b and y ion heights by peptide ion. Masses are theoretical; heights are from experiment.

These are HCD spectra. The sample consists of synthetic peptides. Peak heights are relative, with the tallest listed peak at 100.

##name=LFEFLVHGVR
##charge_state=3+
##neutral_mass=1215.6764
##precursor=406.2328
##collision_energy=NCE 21
m/z	intensità	assegnazione
175.119	3	y1
234.638	6	y4(2+)
261.160	21	b2
274.187	1	y2
284.172	5	y5(2+)
331.209	14	y3
340.714	8	y6(2+)
390.202	8	b3
414.248	32	y7(2+)
468.268	31	y4
478.769	97	y8(2+)
537.271	3	b4
552.303	100	y9(2+)
567.336	19	y5
680.420	12	y6
827.489	10	y7
956.531	1	y8
$$$$

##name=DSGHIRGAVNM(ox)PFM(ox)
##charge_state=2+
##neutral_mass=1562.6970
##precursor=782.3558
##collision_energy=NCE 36
m/z	intensità	assegnazione
166.053	100	y1
203.066	6	b2
313.122	72	y2
397.147	43	b4
397.699	19	b8(2+)
410.174	47	y3
447.233	13	b9(2+)
504.254	37	b10(2+)
510.231	13	b5
577.772	7	b11(2+)
666.332	10	b6
$$$$

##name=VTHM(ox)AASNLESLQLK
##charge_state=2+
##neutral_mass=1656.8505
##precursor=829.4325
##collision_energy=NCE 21
m/z	intensità	assegnazione
147.113	4	y1
260.197	8	y2
338.182	16	b3
388.255	12	y3
485.218	14	b4
501.340	3	y4
556.255	15	b5
588.372	13	y5
627.292	16	b6
699.838	6	b13(2+)
714.324	6	b7
717.414	6	y6
729.375	100	y13(2+)
756.380	11	b14(2+)
779.898	14	y14(2+)
941.451	6	b9
944.541	6	y8
1031.573	20	y9
1070.494	11	b10
1102.610	18	y10
1157.526	2	b11
1173.647	18	y11
1270.610	5	b12
1320.683	16	y12
1398.668	7	b13
1511.752	3	b14
$$$$

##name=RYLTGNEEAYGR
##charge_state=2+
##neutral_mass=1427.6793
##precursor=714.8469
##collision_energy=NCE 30
m/z	intensità	assegnazione
175.119	47	y1
232.140	13	y2
320.172	7	b2
395.204	13	y3
417.709	5	b7(2+)
433.256	14	b3
466.241	99	y4
482.230	13	b8(2+)
517.749	7	b9(2+)
591.325	5	b5
595.283	60	y5
724.326	12	y6
834.410	51	b7
838.369	12	y7
895.390	17	y8
963.453	100	b8
996.438	27	y9
1034.490	66	b9
1109.522	32	y10
1197.553	35	b10
1254.575	42	b11
1272.585	100	y11
$$$$

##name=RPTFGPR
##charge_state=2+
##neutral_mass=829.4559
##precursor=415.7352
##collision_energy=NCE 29
m/z	intensità	assegnazione
175.119	61	y1
337.685	8	y6(2+)
476.262	10	y4
559.299	40	b5
577.309	22	y5
656.352	9	b6
674.362	100	y6
$$$$

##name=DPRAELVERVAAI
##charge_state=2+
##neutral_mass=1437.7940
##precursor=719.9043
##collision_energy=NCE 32
m/z	intensità	assegnazione
132.102	1	y1
203.139	1	y2
274.176	1	y3
369.188	1	b3
529.346	1	y5
613.864	1	y11(2+)
658.388	1	y6
662.391	100	y12(2+)
757.457	1	y7
870.541	1	y8
999.583	1	y9
1070.620	1	y10
$$$$

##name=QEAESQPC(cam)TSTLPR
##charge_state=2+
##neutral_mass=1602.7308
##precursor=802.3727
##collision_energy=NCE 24
m/z	intensità	assegnazione
175.119	1	y1
258.108	11	b2
272.172	18	y2
329.146	7	b3
385.256	4	y3
458.188	7	b4
466.237	6	y8(2+)
486.303	3	y4
530.266	1	y9(2+)
545.220	5	b5
573.336	6	y5
573.782	1	y10(2+)
638.304	1	y11(2+)
673.279	12	b6
673.822	2	y12(2+)
674.383	4	y6
738.343	1	y13(2+)
770.332	1	b7
834.414	3	y7
930.362	1	b8
931.467	100	y8
1031.410	1	b9
1059.525	10	y9
1118.442	1	b10
1146.557	18	y10
1219.490	1	b11
1275.600	7	y11
1332.574	2	b12
1346.637	13	y12
1429.626	1	b13
1475.679	1	y13
$$$$

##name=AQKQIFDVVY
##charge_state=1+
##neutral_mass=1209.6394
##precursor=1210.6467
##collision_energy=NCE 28
m/z	intensità	assegnazione
200.103	9	b2
328.198	8	b3
456.257	49	b4
569.341	55	b5
716.409	31	b6
831.436	47	b7
930.504	100	b8
1011.551	25	y8
1029.573	100	b9
$$$$

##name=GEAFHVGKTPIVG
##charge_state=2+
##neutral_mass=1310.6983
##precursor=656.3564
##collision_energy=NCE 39
m/z	intensità	assegnazione
175.108	30	y2
187.071	100	b2
258.108	72	b3
288.192	3	y3
385.245	29	y4
405.177	6	b4
464.238	10	b9(2+)
486.292	5	y5
512.764	17	b10(2+)
542.236	82	b5
569.306	6	b11(2+)
641.304	68	b6
671.409	8	y7
698.326	23	b7
770.477	5	y8
826.421	20	b8
907.536	6	y9
927.468	15	b9
1137.605	3	b11
$$$$

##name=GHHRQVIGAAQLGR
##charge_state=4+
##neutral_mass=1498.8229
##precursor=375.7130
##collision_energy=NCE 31
m/z	intensità	assegnazione
173.116	4	y3(2+)
175.119	48	y1
195.088	28	b2
232.140	78	y2
237.145	1	y4(2+)
295.832	1	b8(3+)
308.657	36	b5(2+)
332.147	2	b3
345.224	100	y3
358.191	52	b6(2+)
390.235	1	y11(3+)
414.733	25	b7(2+)
443.244	89	b8(2+)
473.283	22	y4
478.762	88	b9(2+)
488.248	2	b4
514.281	22	b10(2+)
544.320	3	y5
578.310	2	b11(2+)
616.306	5	b5
672.379	1	y7
715.375	8	b6
828.459	3	b7
885.480	6	b8
956.517	4	b9
1027.554	3	b10
$$$$